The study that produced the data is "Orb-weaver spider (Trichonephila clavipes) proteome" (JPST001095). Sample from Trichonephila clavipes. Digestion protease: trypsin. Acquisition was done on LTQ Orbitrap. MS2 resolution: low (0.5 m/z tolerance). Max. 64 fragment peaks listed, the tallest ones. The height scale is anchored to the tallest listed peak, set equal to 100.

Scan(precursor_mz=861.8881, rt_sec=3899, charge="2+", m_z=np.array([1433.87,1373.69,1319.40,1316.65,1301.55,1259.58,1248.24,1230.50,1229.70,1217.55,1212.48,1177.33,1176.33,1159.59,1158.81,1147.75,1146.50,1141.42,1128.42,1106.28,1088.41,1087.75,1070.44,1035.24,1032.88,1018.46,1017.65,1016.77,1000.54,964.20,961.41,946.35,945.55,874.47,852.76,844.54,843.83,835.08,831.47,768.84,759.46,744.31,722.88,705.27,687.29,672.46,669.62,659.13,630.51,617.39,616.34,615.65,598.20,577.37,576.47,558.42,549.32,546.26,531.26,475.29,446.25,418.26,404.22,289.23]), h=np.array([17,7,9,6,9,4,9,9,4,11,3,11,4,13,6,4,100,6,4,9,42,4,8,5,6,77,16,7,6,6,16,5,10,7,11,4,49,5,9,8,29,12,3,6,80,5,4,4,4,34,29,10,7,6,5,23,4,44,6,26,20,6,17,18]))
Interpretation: none found